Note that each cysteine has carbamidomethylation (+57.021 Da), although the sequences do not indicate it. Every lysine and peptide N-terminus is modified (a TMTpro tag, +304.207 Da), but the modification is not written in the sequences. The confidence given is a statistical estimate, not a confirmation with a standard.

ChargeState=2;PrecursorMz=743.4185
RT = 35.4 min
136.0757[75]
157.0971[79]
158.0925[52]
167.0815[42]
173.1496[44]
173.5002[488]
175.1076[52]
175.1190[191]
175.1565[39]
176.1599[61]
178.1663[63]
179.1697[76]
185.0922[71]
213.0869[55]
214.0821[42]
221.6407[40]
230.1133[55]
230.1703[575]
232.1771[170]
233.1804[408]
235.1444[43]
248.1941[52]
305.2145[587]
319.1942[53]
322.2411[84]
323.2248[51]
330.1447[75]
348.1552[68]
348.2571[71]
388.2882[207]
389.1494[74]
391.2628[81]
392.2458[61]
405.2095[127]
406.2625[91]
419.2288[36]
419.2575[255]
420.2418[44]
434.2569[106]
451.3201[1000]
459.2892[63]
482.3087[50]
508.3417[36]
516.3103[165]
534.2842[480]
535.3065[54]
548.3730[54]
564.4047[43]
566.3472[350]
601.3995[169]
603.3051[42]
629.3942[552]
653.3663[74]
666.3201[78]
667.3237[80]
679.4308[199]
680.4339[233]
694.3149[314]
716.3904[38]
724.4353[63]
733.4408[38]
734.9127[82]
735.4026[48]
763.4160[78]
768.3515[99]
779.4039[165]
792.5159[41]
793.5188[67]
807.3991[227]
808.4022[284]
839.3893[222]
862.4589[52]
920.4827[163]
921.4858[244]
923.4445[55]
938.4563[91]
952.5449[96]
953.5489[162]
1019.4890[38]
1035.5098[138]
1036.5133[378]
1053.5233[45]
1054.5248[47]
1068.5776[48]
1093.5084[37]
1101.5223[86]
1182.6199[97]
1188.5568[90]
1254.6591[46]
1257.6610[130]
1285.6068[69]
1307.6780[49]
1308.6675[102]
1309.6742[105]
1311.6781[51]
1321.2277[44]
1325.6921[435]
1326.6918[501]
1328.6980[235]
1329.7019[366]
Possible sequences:
1) NDCIIDK - probable
PTMs: only the fixed ones
Precursor mass error: +4.7 ppm
Cleavages seen: 6 of 6
Neutral mass: 1484.822 Da
Peaks accounted for: {"whole tag": 305.2145, "int. DCI": 389.1494, "a1": 391.2628, "b1": 419.2575, "y1": 451.3201, "b2": 534.2842, "y2": 566.3472, "a3": 666.3201, "y3": 679.4308, "b3": 694.3149, "a4": 779.4039, "y4": 792.5159, "b4": 807.3991, "b5": 920.4827, "y5": 952.5449, "b6": 1035.5098}

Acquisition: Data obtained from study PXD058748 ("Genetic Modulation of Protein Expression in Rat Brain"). The sample was taken from Rattus norvegicus. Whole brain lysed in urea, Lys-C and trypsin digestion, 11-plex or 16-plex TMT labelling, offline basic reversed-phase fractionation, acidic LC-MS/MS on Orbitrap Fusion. Experimental condition: material: whole brain. The digestion used trypsin. Spectra were recorded on Orbitrap Fusion using HCD fragmentation.